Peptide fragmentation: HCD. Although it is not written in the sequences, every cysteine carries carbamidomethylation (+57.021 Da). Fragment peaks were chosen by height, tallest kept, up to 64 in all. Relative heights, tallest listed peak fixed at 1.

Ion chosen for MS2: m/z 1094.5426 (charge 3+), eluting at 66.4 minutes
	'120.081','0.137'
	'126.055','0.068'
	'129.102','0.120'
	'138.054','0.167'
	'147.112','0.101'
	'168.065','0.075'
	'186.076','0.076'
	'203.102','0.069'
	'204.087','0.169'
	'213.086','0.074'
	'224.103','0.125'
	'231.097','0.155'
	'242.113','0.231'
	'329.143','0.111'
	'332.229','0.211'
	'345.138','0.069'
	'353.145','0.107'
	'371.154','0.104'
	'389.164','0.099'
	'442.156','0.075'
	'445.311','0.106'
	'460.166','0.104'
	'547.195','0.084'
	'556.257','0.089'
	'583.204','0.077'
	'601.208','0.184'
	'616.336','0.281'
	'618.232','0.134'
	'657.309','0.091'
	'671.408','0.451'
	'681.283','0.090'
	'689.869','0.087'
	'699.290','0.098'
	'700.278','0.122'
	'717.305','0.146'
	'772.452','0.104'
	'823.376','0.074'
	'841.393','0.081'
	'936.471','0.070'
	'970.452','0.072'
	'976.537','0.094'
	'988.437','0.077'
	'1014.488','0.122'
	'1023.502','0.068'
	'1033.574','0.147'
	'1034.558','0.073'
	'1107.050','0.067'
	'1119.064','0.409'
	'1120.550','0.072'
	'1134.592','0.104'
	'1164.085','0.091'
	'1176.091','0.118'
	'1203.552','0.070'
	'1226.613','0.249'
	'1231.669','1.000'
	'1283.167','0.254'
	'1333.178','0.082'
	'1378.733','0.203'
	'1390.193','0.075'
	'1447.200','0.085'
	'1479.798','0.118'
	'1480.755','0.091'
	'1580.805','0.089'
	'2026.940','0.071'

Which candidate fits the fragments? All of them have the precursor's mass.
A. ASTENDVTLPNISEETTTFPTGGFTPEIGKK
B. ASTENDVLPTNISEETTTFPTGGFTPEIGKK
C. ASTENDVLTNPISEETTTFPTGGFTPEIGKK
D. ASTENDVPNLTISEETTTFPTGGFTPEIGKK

Best fit: C
How many b and y ions does each candidate match? 20 for A, 20 for B, 22 for C and 19 for D.

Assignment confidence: confident
Peak labels: 147.112 is y1; 332.229 is y3; 445.311 is y4; 671.408 is y6; 772.452 is y7; 976.537 is y9; 1033.574 is y10; 1231.669 is y12; 616.336 is y12^2+; 1378.733 is y13; 689.869 is y13^2+; 1479.798 is y14; 1580.805 is y15; 1119.064 is y21^2+; 1176.091 is y22^2+; 1226.613 is y23^2+; 1283.167 is y24^2+; 1390.193 is y26^2+; 1447.200 is y27^2+; 389.164 is b4; 618.232 is b6; 717.305 is b7; 129.102 is y1-18; 242.113 is b3-18; 371.154 is b4-18; 601.208 is b6-17; 699.290 is b7-18; 700.278 is b7-17; 203.102 is int TT; 213.086 is int TE-18; 231.097 is int TE; 329.143 is int NDV; 345.138 is int TEN; 460.166 is int TEND; 556.257 is int PISEE; 657.309 is int PISEET; 120.081 is F immonium